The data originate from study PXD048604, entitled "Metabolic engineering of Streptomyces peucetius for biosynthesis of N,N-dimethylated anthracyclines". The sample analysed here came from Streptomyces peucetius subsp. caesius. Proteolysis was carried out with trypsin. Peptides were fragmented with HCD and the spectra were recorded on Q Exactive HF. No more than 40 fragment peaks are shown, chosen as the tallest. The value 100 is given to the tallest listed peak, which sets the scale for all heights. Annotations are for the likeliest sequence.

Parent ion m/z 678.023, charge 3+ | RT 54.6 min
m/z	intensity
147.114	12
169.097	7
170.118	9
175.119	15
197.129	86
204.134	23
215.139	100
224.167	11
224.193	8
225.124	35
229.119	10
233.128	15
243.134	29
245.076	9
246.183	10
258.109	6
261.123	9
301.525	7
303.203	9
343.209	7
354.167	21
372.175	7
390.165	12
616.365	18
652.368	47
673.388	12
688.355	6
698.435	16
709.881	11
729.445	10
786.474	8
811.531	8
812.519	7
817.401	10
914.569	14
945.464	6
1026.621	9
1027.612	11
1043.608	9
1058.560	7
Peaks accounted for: {"204.134": "y1 +K[Carbamidomethyl]", "303.203": "y2 +V", "616.365": "y5 +AEL", "673.388": "y6 +G", "786.474": "y7 +I", "914.569": "y8 +K", "1043.608": "y9 +E", "652.368": "y11++ +PY", "709.881": "y12++ +D", "243.134": "b2 +EI", "372.175": "b3 +E", "225.124": "b2-H2O", "354.167": "b3-H2O", "215.139": "a2", "233.128": "internal PY-CO", "245.076": "internal ED", "258.109": "internal GAE", "261.123": "internal PY", "390.165": "internal PYE"}
Potential peptides:
#1 EIELEDPYEKIGAELVK[Carbamidomethyl] (about even, 45%)
#2 EIELEDPYEKIGAE[Carbamidomethyl]LVK (less likely, 20%)
#3 EIELEDPYEK[Carbamidomethyl]IGAELVK (less likely, 5%)
Precursor neutral mass: 2031.047 Da